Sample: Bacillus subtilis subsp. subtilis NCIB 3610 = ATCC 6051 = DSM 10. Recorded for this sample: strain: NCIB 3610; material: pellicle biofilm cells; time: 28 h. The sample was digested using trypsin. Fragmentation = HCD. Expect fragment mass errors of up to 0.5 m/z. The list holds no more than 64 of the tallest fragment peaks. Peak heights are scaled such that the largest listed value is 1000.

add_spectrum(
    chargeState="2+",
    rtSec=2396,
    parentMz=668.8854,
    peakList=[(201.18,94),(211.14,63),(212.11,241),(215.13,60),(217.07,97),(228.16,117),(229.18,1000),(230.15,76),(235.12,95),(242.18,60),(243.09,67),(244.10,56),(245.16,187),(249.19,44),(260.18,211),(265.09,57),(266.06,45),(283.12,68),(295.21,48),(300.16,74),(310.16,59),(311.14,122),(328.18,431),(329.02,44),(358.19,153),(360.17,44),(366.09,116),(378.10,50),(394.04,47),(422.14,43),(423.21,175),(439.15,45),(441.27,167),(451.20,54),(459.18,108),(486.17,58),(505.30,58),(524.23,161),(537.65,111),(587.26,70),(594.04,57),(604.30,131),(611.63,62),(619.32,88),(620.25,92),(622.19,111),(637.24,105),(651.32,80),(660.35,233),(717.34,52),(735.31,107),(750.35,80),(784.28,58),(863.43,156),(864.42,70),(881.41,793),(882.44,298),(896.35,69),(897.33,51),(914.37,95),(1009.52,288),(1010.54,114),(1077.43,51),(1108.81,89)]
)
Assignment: NNVKPFLTYLK
Match confidence: very strong, 99%
Lower-ranked matches: none
Share of listed intensity explained: 62% | Protein: Uncharacterized membrane protein YvbJ (yvbJ, O32247) | Residues: 116-126 | Taxon: Bacillus subtilis
Matched peaks: 260.18: y2; 423.21: y3; 524.23: y4; 637.24: y5; 881.41: y7; 441.27: y7^2+; 1009.52: y8; 505.30: y8^2+; 229.18: b2; 328.18: b3; 914.37: b8; 1077.43: b9; 242.18: y2-H2O; 243.09: y2-NH3; 619.32: y5-H2O; 620.25: y5-NH3; 863.43: y7-H2O; 211.14: b2-H2O; 212.11: b2-NH3; 311.14: b3-NH3; 439.15: b4-NH3; 896.35: b8-H2O; 201.18: a2; 300.16: a3; 882.44: y7 M+1; 1010.54: y8 M+1